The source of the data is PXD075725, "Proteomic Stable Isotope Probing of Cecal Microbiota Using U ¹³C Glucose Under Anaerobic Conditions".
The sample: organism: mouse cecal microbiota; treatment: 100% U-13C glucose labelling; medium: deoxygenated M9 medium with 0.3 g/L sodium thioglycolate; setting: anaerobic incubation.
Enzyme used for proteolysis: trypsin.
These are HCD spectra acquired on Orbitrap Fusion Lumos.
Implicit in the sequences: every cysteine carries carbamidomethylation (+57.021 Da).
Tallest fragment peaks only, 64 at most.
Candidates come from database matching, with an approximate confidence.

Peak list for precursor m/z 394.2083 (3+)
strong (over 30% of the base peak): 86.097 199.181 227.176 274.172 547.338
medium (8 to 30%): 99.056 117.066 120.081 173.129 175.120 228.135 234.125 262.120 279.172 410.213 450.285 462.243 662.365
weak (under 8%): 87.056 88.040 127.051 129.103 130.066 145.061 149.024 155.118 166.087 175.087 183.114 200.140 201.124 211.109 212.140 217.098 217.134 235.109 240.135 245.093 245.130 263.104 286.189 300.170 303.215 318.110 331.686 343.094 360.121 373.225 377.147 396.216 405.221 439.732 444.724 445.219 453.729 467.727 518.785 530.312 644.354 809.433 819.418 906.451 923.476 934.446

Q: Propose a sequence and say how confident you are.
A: GSINFDPFKR
Estimated confidence: very high, 99%

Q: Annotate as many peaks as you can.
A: imm. L/I at 86.097 | y4 at 547.338 | y4 2+ at 274.172 | imm. F at 120.081 | internal NF-CO at 234.125 | internal SI-CO at 173.129 | y5 at 662.365 | y7 2+ at 462.243 | y1 at 175.120 | y3 at 450.285 | internal NF at 262.120 | a2 at 117.066 | internal IN at 228.135 | y6 2+ at 405.221 | y7-NH3 2+ at 453.729 | y6 at 809.433 | b2 at 145.061 | y2 at 303.215 | internal FD-CO at 235.109 | internal NFD at 377.147 | y5 2+ at 331.686 | internal FD at 263.104 | y7 at 923.476 | internal SI-H2O at 183.114 | b3-H2O at 240.135 | imm. D at 88.040 | y4-NH3 at 530.312 | y3-NH3 2+ at 217.134 | imm. N at 87.056 | internal SI at 201.124 | y5-H2O at 644.354 | y8 2+ at 518.785 | y6-H2O 2+ at 396.216 | internal PF at 245.130 | b2-H2O at 127.051 | internal IN-CO at 200.140 | y7-NH3 at 906.451 | internal PFK at 373.225 | y2-NH3 at 286.189

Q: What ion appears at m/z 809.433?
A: m/z 809.433: y6, the last 6 residues (FDPFKR), charge 1+.

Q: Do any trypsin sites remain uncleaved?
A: Number missed: 1, directly after K9.

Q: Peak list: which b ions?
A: b2.

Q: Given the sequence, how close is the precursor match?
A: The calculated m/z is 394.2085, so the error is -0.5 ppm.